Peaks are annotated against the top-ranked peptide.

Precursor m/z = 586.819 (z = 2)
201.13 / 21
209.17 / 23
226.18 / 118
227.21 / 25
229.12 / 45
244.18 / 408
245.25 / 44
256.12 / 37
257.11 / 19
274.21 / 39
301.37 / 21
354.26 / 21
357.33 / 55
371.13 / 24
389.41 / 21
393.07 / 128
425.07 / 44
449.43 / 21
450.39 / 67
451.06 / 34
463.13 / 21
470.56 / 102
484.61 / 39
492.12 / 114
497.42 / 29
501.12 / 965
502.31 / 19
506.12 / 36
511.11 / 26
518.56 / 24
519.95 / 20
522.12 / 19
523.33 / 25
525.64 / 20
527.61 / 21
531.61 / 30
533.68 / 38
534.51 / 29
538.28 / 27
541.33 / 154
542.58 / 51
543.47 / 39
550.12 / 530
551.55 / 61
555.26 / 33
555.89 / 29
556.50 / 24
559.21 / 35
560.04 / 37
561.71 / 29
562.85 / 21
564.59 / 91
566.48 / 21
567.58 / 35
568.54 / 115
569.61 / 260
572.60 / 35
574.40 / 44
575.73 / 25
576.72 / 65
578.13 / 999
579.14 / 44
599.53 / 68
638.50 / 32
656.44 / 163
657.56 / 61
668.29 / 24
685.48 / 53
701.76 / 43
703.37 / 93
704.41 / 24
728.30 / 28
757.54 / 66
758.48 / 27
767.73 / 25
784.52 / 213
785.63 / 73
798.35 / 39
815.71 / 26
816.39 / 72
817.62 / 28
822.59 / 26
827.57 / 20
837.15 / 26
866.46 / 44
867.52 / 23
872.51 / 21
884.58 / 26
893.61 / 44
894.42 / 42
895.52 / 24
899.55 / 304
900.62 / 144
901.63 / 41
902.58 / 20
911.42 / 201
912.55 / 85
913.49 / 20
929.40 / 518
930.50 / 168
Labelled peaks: y2 +PK = 244.18; y3 +L = 357.33; y4 +L = 470.56; y7 +GKE = 784.52; y7++ = 393.07; y8 +D = 899.55; y9++ +T = 501.12; b2 +(+57.02)-DT = 274.21; b6 = 703.37; b7 +L = 816.39; b8 +L = 929.40; y2-H2O = 226.18; b2-H2O = 256.12; b3-H2O = 371.13; b7-H2O = 798.35; b8-H2O = 911.42; parent-H2O++ = 578.13; b6 isotope = 704.41; y7 isotope = 785.63; y8 isotope = 900.62; b8-H2O isotope = 912.55; b8 isotope = 930.50
Peptide: (+57.02)-DTDGKELLPK (moderate, 75%); else D(+57.02)TDGKELLPK (very weak, 10%)
The peaks do not settle the modification site.
Source protein: 6-phosphogluconate dehydrogenase, decarboxylating (Pgd, Q9DCD0)
Species: Mus musculus
Neutral mass: 1171.623 Da

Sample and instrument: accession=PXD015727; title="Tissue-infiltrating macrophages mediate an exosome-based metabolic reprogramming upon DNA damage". The origin of the sample is Mus musculus. Sample conditions: run type: fraction series; material: bone marrow-derived macrophage conditioned medium; medium: serum-free medium; time: 24 hours culture; extract: SDS-PAGE gel slices, in-gel trypsin digest. Protein cleavage by trypsin. Note that the instrument was LTQ Orbitrap. Fragment masses are of low resolution, good to about 0.5 m/z.